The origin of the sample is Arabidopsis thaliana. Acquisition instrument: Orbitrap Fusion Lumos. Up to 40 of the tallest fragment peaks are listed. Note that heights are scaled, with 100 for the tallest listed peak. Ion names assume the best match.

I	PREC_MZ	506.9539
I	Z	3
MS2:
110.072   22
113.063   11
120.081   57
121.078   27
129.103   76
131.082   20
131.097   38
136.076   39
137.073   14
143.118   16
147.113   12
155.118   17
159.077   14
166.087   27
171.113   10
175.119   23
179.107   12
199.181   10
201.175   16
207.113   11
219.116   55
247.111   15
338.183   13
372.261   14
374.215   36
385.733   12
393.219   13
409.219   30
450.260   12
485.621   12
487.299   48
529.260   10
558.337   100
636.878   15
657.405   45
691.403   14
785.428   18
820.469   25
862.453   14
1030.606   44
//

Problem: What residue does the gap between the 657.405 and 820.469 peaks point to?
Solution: A difference of 163.064 is observed; it matches tyrosine (Y), residue mass 163.063.

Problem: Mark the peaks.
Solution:
m/z 136.076: immonium Y
m/z 143.118: int. VA-CO
m/z 171.113: int. VA
m/z 175.119: y1
m/z 219.116: a2
m/z 247.111: b2
m/z 374.215: y3
m/z 485.621: prec-CH4SO(3+)
m/z 487.299: y4
m/z 558.337: y5
m/z 636.878: y12(2+)
m/z 657.405: y6
m/z 820.469: y7
m/z 862.453: b8
m/z 1030.606: y9

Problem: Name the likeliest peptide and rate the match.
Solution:
1. M(ox)VGGKPLYVALAQR, 99%

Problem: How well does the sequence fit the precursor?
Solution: With a calculated m/z of 506.9535, the error comes to +0.7 ppm.

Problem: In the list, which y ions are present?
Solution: y1, y3, y4, y5, y6, y7, y9 and y12.

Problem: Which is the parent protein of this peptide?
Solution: Polyadenylate-binding protein 4 (PAB4, O22173), residues 392 to 405.